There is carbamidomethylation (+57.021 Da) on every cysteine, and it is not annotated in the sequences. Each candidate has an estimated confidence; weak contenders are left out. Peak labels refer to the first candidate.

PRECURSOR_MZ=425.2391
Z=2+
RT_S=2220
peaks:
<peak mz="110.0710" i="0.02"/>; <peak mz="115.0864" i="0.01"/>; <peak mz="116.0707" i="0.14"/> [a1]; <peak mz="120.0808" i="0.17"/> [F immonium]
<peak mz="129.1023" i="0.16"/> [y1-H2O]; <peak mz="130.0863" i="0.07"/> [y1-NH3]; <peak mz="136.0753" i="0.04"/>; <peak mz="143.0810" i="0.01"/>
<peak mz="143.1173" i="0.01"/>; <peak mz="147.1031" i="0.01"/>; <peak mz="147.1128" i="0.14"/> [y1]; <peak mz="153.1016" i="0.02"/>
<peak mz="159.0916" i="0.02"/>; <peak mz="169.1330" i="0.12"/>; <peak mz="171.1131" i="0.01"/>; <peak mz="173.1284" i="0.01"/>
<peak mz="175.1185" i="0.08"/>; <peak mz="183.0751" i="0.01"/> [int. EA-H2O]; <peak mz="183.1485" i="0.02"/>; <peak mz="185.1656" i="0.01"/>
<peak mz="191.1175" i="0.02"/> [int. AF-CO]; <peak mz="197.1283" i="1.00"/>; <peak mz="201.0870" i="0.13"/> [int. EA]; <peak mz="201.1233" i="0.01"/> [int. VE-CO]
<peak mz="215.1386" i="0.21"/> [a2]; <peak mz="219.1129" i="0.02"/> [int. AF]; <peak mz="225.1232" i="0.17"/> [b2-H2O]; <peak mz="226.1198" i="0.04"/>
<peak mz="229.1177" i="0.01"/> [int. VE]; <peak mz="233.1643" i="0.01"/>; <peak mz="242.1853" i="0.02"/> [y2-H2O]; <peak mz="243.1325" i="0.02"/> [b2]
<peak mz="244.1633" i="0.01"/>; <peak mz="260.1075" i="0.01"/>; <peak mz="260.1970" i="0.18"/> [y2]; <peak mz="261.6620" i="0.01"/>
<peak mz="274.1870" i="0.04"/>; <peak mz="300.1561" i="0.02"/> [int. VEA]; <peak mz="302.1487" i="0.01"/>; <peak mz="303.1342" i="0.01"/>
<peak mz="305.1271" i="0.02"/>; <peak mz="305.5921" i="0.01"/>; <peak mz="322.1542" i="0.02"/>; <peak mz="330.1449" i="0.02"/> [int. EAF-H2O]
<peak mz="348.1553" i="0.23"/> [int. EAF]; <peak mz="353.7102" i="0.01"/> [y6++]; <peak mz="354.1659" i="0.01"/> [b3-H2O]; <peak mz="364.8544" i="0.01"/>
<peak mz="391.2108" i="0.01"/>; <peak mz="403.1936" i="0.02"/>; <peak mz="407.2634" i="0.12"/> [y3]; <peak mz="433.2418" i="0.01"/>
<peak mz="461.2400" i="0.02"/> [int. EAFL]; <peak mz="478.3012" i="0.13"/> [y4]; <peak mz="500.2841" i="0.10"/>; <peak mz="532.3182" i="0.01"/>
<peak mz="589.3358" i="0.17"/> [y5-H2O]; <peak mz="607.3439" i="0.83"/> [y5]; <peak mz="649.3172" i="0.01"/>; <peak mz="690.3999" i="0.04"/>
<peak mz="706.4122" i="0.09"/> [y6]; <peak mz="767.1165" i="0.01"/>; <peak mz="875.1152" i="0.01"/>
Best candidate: [Acetyl]-TVEAFLK (confident)
Theoretical neutral mass: 848.4644 Da; Observed mass: 848.464 Da

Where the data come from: Species sampled: Homo sapiens. Fragmentation type: HCD.